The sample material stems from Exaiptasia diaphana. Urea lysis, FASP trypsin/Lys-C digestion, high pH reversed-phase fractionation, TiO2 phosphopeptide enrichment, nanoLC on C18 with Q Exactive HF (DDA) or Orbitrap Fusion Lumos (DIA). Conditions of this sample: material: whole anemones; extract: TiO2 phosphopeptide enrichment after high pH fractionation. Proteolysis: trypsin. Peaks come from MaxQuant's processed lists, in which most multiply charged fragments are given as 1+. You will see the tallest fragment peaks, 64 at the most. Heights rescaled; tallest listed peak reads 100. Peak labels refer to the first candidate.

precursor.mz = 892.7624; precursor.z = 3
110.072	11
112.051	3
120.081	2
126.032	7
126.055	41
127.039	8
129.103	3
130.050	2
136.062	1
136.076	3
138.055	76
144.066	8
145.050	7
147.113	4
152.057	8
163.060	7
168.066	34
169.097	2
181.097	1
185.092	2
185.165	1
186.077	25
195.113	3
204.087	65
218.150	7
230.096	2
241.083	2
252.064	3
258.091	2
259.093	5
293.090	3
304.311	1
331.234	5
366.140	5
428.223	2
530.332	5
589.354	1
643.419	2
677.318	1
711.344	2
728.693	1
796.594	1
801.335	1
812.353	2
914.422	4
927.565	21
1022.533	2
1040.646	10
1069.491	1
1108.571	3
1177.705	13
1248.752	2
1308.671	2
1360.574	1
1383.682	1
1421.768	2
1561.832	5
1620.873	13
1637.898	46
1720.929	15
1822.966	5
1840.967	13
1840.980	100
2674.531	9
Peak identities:
- 1840.98: Y1+
- 138.06: ox HexNAc fragment
- 204.09: ox HexNAc
- 1637.90: Y0+
- 168.07: ox HexNAc-2H2O
- 186.08: ox HexNAc-H2O
- 927.57: y9+
- 1177.71: y11+
- 110.07: imm. H
- 1040.65: y10+
- 144.07: ox HexNAc fragment
- 218.15: y2+
- 530.33: y5+
- 366.14: ox HexHexNAc
- 331.23: y3+
- 147.11: y1+
- 129.10: y1-H2O+
- 1108.57: b11+
- 1022.53: Y2++
- 643.42: y6+
- 711.34: b7+
- 1248.75: y12+
- 589.35: y11++
Proposed peptide: SNSTAHLGNLIAQLAK, glycosylated (about 1038 Da of glycan, composition uncertain)
Assignment confidence: 90%
Alternative assignments: nothing close